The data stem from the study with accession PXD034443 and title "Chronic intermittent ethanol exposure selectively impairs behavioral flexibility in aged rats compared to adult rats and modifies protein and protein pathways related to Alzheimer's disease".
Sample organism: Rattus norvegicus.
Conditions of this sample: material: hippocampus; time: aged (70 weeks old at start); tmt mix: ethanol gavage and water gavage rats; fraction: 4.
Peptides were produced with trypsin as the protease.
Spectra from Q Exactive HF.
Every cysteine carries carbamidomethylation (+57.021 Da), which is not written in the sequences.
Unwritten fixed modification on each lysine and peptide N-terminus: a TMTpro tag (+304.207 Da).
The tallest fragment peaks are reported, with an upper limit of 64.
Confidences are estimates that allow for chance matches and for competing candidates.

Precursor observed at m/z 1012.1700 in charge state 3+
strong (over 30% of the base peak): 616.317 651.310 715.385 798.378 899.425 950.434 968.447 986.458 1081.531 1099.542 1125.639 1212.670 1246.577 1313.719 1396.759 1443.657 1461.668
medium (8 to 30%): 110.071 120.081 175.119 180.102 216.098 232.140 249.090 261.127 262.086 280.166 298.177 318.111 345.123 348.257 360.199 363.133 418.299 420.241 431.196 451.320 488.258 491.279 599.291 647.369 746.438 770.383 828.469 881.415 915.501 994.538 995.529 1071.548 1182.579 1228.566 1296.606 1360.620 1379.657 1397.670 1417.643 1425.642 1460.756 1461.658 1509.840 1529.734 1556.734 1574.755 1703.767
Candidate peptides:
#1 DACFTSLM(ox)NTLM(ox)TSLPSLVQQQGR (very high, 99%)
Molecular formula: C121[13C]7H213N33[15N]2O43S3
Monoisotopic mass: 3033.4894 Da
Precursor mass error: -0.4 ppm
Backbone bonds with an ion: 22 of 23
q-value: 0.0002
Protein: Neurochondrin (Ncdn, O35095)
Location: 539-562
Species: Rattus norvegicus
Order taken from the database: L15-P16
Peak assignments:
| m/z | ion |
|---|---|
| 175.119 | y1 |
| 232.140 | y2 |
| 360.199 | y3 |
| 488.258 | y4 |
| 616.317 | y5 |
| 715.385 | y6 |
| 828.469 | y7 |
| 915.501 | y8 |
| 1125.639 | y10 |
| 1212.670 | y11 |
| 1313.719 | y12 |
| 1460.756 | y13 |
| 420.241 | b1 |
| 491.279 | b2 |
| 651.310 | b3 |
| 798.378 | b4 |
| 899.425 | b5 |
| 986.458 | b6 |
| 1099.542 | b7 |
| 1246.577 | b8 |
| 1360.620 | b9 |
| 1461.668 | b10 |
| 1574.755 | b11 |
| 599.291 | y5-NH3 |
| 994.538 | y9-H2O |
| 995.529 | y9-NH3 |
| 1396.759 | y13-CH4SO |
| 1509.840 | y14-CH4SO |
| 881.415 | b5-H2O |
| 968.447 | b6-H2O |
| 1081.531 | b7-H2O |
| 1182.579 | b8-CH4SO |
| 1228.566 | b8-H2O |
| 1397.670 | b10-CH4SO |
| 1443.657 | b10-H2O |
| 1556.734 | b11-H2O |
| 1703.767 | b12-H2O |
| 770.383 | a4 |
| 1071.548 | a7 |
| 216.098 | internal NT |
| 249.090 | internal M(ox)T |
| 261.127 | internal LM(ox) |
| 262.086 | internal M(ox)N |
| 280.166 | internal SLP-H2O |
| 298.177 | internal SLP |
| 345.123 | internal M(ox)NT-H2O |
| 363.133 | internal M(ox)NT |
| 120.081 | F immonium |